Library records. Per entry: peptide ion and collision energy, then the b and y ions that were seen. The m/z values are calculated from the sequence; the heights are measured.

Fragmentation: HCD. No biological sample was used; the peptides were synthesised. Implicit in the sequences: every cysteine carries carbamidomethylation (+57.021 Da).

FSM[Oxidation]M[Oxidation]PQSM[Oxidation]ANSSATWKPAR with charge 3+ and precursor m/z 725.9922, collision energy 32
<pre>
MZ: 175.119, y: 0.19, assignment: y1
MZ: 235.108, y: 0.05, assignment: b2
MZ: 329.195, y: 0.03, assignment: y5++
MZ: 343.209, y: 0.72, assignment: y3
MZ: 379.719, y: 0.06, assignment: y6++
MZ: 382.143, y: 0.32, assignment: b3
MZ: 415.238, y: 0.05, assignment: y7++
MZ: 458.754, y: 0.03, assignment: y8++
MZ: 471.304, y: 0.37, assignment: y4
MZ: 502.270, y: 0.06, assignment: y9++
MZ: 529.179, y: 0.16, assignment: b4
MZ: 559.291, y: 0.04, assignment: y10++
MZ: 594.810, y: 0.07, assignment: y11++
MZ: 657.383, y: 0.28, assignment: y5
MZ: 668.327, y: 0.07, assignment: y12++
MZ: 711.843, y: 0.19, assignment: y13++
MZ: 754.290, y: 0.06, assignment: b6
MZ: 758.431, y: 0.35, assignment: y6
MZ: 775.873, y: 0.05, assignment: y14++
MZ: 824.399, y: 1.00, assignment: y15++
MZ: 829.468, y: 0.26, assignment: y7
MZ: 897.917, y: 0.08, assignment: y16++
MZ: 916.500, y: 0.29, assignment: y8
MZ: 1003.532, y: 0.31, assignment: y9
MZ: 1117.575, y: 0.21, assignment: y10
MZ: 1188.612, y: 0.14, assignment: y11
MZ: 1335.647, y: 0.04, assignment: y12
MZ: 1422.679, y: 0.06, assignment: y13
</pre>

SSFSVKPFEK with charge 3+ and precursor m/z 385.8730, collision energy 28
<pre>
MZ: 147.113, y: 0.43, assignment: y1
MZ: 175.071, y: 0.31, assignment: b2
MZ: 260.642, y: 0.08, assignment: y4++
MZ: 276.155, y: 0.14, assignment: y2
MZ: 322.140, y: 0.06, assignment: b3
MZ: 324.689, y: 0.09, assignment: y5++
MZ: 374.224, y: 0.07, assignment: y6++
MZ: 417.740, y: 0.63, assignment: y7++
MZ: 423.224, y: 0.13, assignment: y3
MZ: 491.274, y: 0.52, assignment: y8++
MZ: 520.277, y: 1.00, assignment: y4
MZ: 534.790, y: 0.23, assignment: y9++
MZ: 648.372, y: 0.46, assignment: y5
MZ: 747.440, y: 0.24, assignment: y6
MZ: 834.472, y: 0.50, assignment: y7
</pre>

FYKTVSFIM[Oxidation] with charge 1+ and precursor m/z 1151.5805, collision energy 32
<pre>
MZ: 166.053, y: 0.28, assignment: y1
MZ: 279.137, y: 0.47, assignment: y2
MZ: 311.139, y: 0.24, assignment: b2
MZ: 426.206, y: 0.12, assignment: y3
MZ: 439.234, y: 0.35, assignment: b3
MZ: 513.238, y: 0.15, assignment: y4
MZ: 540.282, y: 1.00, assignment: b4
MZ: 612.306, y: 0.11, assignment: y5
MZ: 639.350, y: 0.57, assignment: b5
MZ: 713.354, y: 0.06, assignment: y6
MZ: 726.382, y: 0.45, assignment: b6
MZ: 841.449, y: 0.18, assignment: y7
MZ: 873.451, y: 0.53, assignment: b7
MZ: 986.535, y: 0.38, assignment: b8
</pre>

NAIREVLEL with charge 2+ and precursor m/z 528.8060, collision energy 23
<pre>
MZ: 132.102, y: 0.36, assignment: y1
MZ: 186.087, y: 0.16, assignment: b2
MZ: 261.145, y: 0.23, assignment: y2
MZ: 299.171, y: 0.08, assignment: b3
MZ: 342.195, y: 0.12, assignment: b6++
MZ: 374.229, y: 0.09, assignment: y3
MZ: 398.737, y: 0.12, assignment: b7++
MZ: 463.259, y: 0.39, assignment: b8++
MZ: 584.315, y: 0.04, assignment: b5
MZ: 683.383, y: 0.45, assignment: b6
MZ: 758.441, y: 0.13, assignment: y6
MZ: 796.468, y: 1.00, assignment: b7
MZ: 871.525, y: 0.22, assignment: y7
MZ: 925.510, y: 0.70, assignment: b8
MZ: 942.562, y: 0.02, assignment: y8
</pre>

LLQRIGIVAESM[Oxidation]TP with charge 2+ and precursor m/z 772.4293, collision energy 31
<pre>
MZ: 116.071, y: 0.51, assignment: y1
MZ: 217.118, y: 0.60, assignment: y2
MZ: 227.175, y: 0.12, assignment: b2
MZ: 447.300, y: 0.10, assignment: b8++
MZ: 482.819, y: 0.14, assignment: b9++
MZ: 511.335, y: 0.27, assignment: b4
MZ: 547.340, y: 0.14, assignment: b10++
MZ: 590.856, y: 0.12, assignment: b11++
MZ: 624.419, y: 0.17, assignment: b5
MZ: 681.441, y: 0.13, assignment: b6
MZ: 794.525, y: 0.50, assignment: b7
MZ: 893.593, y: 1.00, assignment: b8
MZ: 964.630, y: 0.57, assignment: b9
MZ: 1093.673, y: 0.96, assignment: b10
MZ: 1180.705, y: 0.40, assignment: b11
MZ: 1327.740, y: 0.23, assignment: b12
MZ: 1428.788, y: 0.18, assignment: b13
</pre>

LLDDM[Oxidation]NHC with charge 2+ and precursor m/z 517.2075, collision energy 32
<pre>
MZ: 179.048, y: 0.06, assignment: y1
MZ: 227.175, y: 0.16, assignment: b2
MZ: 316.107, y: 0.23, assignment: y2
MZ: 430.150, y: 0.08, assignment: y3
MZ: 577.186, y: 0.09, assignment: y4
MZ: 692.213, y: 0.20, assignment: y5
MZ: 807.240, y: 1.00, assignment: y6
MZ: 920.324, y: 0.29, assignment: y7
</pre>

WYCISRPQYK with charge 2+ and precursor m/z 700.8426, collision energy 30
<pre>
MZ: 147.113, y: 0.09, assignment: y1
MZ: 310.176, y: 0.08, assignment: y2
MZ: 350.150, y: 0.18, assignment: b2
MZ: 510.181, y: 0.15, assignment: b3
MZ: 526.271, y: 0.28, assignment: y8++
MZ: 535.287, y: 0.17, assignment: y4
MZ: 546.258, y: 0.01, assignment: b8++
MZ: 607.803, y: 0.33, assignment: y9++
MZ: 627.790, y: 0.04, assignment: b9++
MZ: 691.389, y: 0.06, assignment: y5
MZ: 778.421, y: 0.35, assignment: y6
MZ: 866.398, y: 0.13, assignment: b6
MZ: 891.505, y: 0.33, assignment: y7
MZ: 1051.535, y: 1.00, assignment: y8
MZ: 1091.509, y: 0.09, assignment: b8
MZ: 1214.599, y: 0.28, assignment: y9
MZ: 1254.572, y: 0.08, assignment: b9
</pre>